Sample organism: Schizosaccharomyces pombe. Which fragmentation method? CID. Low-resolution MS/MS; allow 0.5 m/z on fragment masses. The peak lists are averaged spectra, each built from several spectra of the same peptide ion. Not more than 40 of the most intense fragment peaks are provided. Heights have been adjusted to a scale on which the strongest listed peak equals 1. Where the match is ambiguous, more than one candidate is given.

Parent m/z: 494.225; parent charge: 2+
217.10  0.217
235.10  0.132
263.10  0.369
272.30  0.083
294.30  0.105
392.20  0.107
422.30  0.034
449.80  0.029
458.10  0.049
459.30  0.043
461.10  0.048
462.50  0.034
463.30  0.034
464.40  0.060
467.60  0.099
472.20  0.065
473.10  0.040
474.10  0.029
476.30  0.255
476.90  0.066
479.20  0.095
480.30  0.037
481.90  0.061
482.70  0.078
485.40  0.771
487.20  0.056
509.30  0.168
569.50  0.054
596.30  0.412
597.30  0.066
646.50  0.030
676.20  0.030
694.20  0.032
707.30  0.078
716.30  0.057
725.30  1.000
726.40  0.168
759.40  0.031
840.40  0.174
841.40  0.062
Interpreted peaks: y2 at 294.30, y3 at 422.30, y4 at 509.30, y5 at 596.30, y6 at 725.30, y7 at 840.40, b2 at 263.10, b3 at 392.20, b4 at 479.20, b6 at 694.20, b7 at 841.40, y6-H2O at 707.30, b4-H2O at 461.10, b6-H2O at 676.20, a2 at 235.10, precursor-H2O++ at 485.40, b4 13C at 480.30, y5 13C at 597.30, y6 13C at 726.40
Top hit: FDESSQFK, probability 0.99
Mods: none; Bonds covered: 7 of 7; Source protein: Serine/threonine-protein phosphatase 2A activator 1 (rrd1, O36016); Organism: Schizosaccharomyces pombe; Order taken from the database: none